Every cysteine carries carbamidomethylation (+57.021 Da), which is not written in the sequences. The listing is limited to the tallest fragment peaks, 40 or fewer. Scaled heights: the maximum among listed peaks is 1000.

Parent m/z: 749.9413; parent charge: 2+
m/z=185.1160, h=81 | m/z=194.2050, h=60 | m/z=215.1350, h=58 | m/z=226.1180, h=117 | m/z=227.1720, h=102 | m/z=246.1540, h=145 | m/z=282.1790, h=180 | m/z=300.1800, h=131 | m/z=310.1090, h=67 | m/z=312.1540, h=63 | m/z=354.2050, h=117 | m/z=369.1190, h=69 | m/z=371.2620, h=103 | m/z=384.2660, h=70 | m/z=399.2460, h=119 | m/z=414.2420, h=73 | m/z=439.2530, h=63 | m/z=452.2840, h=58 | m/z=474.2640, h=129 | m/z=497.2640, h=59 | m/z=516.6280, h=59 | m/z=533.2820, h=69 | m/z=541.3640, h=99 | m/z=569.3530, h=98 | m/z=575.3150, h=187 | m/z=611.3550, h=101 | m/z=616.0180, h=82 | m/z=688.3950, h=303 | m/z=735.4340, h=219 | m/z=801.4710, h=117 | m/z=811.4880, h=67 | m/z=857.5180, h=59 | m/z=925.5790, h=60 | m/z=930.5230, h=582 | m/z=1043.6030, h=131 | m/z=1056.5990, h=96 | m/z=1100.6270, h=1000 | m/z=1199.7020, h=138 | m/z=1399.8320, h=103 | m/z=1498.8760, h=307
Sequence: VSLVGIEILTVEAR
Confidence in the match: secure, 99%
Cleavages seen: 10 of 13 | Observed mass: 1497.868 Da | Order not fixed by the main ion series: S2-L3, V11-E12, A13-R14
Marked peaks: 227.1720 = int IL; 246.1540 = y(2); 282.1790 = b(3)-H2O; 474.2640 = y(4); 541.3640 = a(6); 569.3530 = b(6); 575.3150 = y(5); 688.3950 = y(6); 801.4710 = y(7); 811.4880 = b(8); 930.5230 = y(8); 1043.6030 = y(9); 1100.6270 = y(10); 1199.7020 = y(11); 1399.8320 = y(13); 1498.8760 = parent

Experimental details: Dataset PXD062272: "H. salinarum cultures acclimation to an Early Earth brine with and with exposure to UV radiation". Derived from Halobacterium salinarum NRC-1. The study tests whether acclimation of Halobacterium salinarum to Early Earth and Mars analogue brines changes cell envelope composition and affects how well envelope proteins survive UV irradiation in brine. Cell envelope extracts from control and brine-acclimated cultures were incubated in a chaotropic brine (E2), with or without UV exposure, and their proteins were profiled by LC-MS/MS. Experimental condition: strain: NRC-1; material: cell envelope extract; extract: cell envelope proteins, tryptic digest. The proteins had been digested by trypsin. Acquisition instrument: maXis.